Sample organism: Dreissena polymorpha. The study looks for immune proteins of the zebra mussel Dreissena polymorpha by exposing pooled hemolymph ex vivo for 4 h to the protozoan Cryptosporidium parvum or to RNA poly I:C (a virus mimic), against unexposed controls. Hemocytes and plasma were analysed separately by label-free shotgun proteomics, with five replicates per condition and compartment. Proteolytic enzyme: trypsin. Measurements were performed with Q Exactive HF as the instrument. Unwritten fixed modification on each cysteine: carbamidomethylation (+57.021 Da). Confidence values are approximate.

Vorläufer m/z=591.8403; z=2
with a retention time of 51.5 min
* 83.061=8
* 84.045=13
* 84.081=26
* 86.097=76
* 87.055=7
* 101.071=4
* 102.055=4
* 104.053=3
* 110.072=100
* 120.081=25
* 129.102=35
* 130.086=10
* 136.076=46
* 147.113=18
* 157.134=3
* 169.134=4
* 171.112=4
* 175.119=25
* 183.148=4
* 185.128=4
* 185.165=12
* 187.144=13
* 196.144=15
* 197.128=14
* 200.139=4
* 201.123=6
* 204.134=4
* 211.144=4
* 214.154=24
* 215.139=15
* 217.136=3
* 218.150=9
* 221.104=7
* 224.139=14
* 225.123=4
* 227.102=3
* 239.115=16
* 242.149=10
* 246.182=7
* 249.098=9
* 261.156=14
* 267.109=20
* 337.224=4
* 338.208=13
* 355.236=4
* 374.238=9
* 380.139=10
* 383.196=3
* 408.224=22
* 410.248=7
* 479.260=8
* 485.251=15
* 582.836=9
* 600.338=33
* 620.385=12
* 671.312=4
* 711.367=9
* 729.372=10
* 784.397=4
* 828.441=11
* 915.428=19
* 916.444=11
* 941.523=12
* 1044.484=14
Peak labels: y1 at 147.11, y2 at 218.15, y4 at 374.24, y6 at 600.34, y7 at 729.37, y8 at 828.44, y9 at 941.52, b2 at 242.15, b3 at 355.24, y1-H2O at 129.10, y1-NH3 at 130.09, y2-H2O at 200.14, y2-NH3 at 201.12, y7-H2O at 711.37, b2-H2O at 224.14, b2-NH3 at 225.12, b3-H2O at 337.22, b3-NH3 at 338.21, a1 at 101.07, a2 at 214.15, prec-H2O++ at 582.84, immonium E-H2O at 84.05, immonium K-NH3 at 84.08, immonium L/I at 86.10, immonium E at 102.06
Top candidate: QLLVEPEGVAK - 0.99
Elemental formula: C53H91N13O17
Calculated mass: 1181.6656 Da
Error: +0.4 ppm
Explained intensity: 42%